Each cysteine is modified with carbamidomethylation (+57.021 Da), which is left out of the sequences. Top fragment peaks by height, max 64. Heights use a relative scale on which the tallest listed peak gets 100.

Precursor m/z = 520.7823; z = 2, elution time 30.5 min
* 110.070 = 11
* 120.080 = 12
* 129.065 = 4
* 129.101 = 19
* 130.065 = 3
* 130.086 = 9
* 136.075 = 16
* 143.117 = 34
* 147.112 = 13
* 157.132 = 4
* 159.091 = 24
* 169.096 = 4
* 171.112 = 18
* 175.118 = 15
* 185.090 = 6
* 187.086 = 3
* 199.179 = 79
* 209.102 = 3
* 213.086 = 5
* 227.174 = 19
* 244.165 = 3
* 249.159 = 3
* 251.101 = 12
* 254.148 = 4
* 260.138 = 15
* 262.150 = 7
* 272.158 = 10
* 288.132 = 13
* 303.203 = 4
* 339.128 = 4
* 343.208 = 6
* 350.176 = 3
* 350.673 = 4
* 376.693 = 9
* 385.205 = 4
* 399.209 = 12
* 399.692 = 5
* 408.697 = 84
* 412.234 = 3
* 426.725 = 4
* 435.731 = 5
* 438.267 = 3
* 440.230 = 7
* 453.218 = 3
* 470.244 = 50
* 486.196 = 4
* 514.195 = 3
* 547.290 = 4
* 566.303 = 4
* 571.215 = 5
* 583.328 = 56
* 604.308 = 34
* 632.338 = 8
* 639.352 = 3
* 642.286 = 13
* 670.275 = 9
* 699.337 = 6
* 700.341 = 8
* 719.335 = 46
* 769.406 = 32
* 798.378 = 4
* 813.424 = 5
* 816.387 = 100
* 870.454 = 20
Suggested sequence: GLTWIAHSR (99%)
Modifications: none
Formula: C47H73N15O12
Monoisotopic mass: 1039.5563 Da
Error: -6.0 ppm
Peak annotations: 110.07 H immonium, 143.12 a2, 159.09 W immonium, 171.11 b2, 175.12 y1, 244.17 a3, 254.15 b3-H2O, 262.15 y2, 272.16 b3, 376.69 y6-NH3++, 385.21 y6++, 399.21 y3, 426.73 y7-H2O++, 435.73 y7++, 440.23 b4-H2O, 453.22 y4-NH3, 470.24 y4, 566.30 y5-NH3, 583.33 y5, 769.41 y6, 870.45 y7

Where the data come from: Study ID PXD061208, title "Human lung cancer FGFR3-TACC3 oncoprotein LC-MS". The sample comes from Homo sapiens. Sample conditions: strain: A549; material: cell lysate immunoprecipitate; extract: anti-FLAG immunoprecipitation. Digestion of the proteins employed trypsin. Measured on Orbitrap Exploris 480 (HCD).